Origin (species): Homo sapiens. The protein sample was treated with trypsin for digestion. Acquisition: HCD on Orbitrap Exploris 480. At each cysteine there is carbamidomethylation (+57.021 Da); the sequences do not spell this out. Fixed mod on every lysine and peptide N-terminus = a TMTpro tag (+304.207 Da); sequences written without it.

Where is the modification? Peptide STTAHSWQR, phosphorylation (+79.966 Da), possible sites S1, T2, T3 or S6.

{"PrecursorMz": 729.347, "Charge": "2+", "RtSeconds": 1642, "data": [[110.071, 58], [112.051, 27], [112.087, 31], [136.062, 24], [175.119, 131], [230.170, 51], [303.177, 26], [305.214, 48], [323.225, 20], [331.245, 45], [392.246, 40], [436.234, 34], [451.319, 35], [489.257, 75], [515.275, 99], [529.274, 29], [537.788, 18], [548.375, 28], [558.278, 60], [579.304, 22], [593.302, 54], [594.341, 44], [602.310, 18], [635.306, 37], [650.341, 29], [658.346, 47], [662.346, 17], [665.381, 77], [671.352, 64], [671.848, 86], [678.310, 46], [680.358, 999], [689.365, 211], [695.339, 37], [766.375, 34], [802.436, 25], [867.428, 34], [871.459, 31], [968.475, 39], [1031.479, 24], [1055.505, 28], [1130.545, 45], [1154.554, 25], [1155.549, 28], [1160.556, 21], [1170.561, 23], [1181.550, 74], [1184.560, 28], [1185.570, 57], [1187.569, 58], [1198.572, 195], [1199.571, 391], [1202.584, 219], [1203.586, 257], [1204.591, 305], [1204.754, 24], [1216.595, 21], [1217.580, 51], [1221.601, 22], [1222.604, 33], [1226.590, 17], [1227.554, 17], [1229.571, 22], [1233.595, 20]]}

S6 carries the modification: STTAHS[+79.9663]WQR. A modification at S6 accounts for b3 at 594.341, b4 at 665.381 and b5 at 802.436, whereas one at T3 does not. Ion evidence (b3 at 594.341, b4 at 665.381 and b5 at 802.436) fits S6, not T2. The ions b1 at 392.246, b3 at 594.341 and b4 at 665.381 fit S6 and not S1.

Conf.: 0.99
What each peak is: {"680.358": "precursor-H3PO4^2+", "175.119": "y1", "665.381": "b4", "489.257": "y3", "558.278": "y4-H3PO4", "110.071": "H immonium", "593.302": "b8-H3PO4^2+", "305.214": "tag ion", "594.341": "b3", "392.246": "b1", "968.475": "y8-H3PO4", "695.339": "y5-H3PO4", "436.234": "b6-H3PO4^2+", "766.375": "y6-H3PO4", "867.428": "y7-H3PO4", "112.087": "R-NH3 immonium", "871.459": "b6-H3PO4", "529.274": "b7-H3PO4^2+", "303.177": "y2", "802.436": "b5"}